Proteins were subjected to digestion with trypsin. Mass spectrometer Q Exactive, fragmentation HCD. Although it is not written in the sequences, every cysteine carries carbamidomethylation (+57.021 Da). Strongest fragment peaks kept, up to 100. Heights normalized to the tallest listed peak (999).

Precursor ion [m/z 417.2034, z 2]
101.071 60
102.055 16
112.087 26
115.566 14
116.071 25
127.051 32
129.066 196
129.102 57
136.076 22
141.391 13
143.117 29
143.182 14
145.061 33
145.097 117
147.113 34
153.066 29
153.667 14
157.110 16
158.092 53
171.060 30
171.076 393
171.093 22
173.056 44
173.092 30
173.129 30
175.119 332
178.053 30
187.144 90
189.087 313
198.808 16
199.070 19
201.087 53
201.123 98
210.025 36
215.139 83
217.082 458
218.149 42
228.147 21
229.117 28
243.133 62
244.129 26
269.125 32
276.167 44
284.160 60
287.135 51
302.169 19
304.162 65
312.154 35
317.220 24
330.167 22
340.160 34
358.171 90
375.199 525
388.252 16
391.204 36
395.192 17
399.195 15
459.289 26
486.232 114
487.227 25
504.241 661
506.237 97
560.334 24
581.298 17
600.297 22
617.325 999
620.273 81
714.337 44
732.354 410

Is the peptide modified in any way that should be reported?
No.

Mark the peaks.
102.06 imm(E), 112.09 imm(R-NH3), 157.11 y1-H2O, 158.09 y1-NH3, 173.09 internal EA-CO, 175.12 y1, 189.09 a2, 199.07 b2-H2O, 201.09 internal EA, 201.12 internal DL-CO, 215.14 internal LE-CO, 217.08 b2, 229.12 internal DL, 243.13 internal LE, 287.14 y2-NH3, 302.17 a3, 304.16 y2, 312.15 b3-H2O, 330.17 b3, 358.17 y3-NH3, 375.20 y3, 486.23 y4-H2O, 504.24 y4, 600.30 y5-NH3, 617.33 y5, 714.34 y6-H2O, 732.35 y6

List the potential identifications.
TDLEAER (almost certain)

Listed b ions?
b2 and b3.

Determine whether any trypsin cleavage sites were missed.
None were missed.